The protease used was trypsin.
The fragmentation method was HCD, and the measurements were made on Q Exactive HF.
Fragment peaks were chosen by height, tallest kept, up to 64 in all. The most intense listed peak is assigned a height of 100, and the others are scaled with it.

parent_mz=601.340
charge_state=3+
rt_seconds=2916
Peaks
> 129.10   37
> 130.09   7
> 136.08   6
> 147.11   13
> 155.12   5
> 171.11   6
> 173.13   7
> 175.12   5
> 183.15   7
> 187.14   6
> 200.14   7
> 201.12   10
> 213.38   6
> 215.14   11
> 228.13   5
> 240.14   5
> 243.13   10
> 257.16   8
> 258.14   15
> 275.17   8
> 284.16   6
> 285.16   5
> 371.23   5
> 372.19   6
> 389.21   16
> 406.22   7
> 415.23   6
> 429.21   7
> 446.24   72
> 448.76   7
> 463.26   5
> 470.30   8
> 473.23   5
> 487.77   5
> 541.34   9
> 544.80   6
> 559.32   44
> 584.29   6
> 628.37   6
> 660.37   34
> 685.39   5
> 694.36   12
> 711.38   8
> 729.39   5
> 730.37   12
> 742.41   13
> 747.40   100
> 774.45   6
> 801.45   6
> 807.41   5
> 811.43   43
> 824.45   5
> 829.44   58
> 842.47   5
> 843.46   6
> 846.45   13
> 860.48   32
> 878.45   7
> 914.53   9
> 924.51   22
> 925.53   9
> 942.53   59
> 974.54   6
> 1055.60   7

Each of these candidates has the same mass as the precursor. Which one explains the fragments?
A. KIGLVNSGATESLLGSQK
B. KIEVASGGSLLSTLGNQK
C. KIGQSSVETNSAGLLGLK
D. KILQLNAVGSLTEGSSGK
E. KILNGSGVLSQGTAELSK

The answer is B. The b and y ions that match come to 2 for A, 17 for B, 3 for C, 1 for D and 2 for E.

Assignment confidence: 0.99
Peak annotations: 129.10 y1-18; 130.09 y1-17; 147.11 y1; 171.11 internal VA; 173.13 internal SL-28; 187.14 internal TL-28; 201.12 internal SL; 215.14 internal TL; 243.13 internal IE; 257.16 y2-18; 258.14 y2-17; 275.17 y2; 285.16 internal LGN; 371.23 b3; 372.19 y3-17; 389.21 y3; 406.22 b9-18(2+); 415.23 b9(2+); 429.21 y4-17; 446.24 y4; 470.30 b4; 541.34 b5; 559.32 y5; 628.37 b6; 660.37 y6; 685.39 b7; 729.39 y7-18; 730.37 y7-17; 742.41 b8; 747.40 y7; 801.45 a9; 811.43 b9-18; 829.44 b9; 842.47 y8-18; 843.46 y8-17; 860.48 y8; 914.53 a10; 924.51 b10-18; 942.53 b10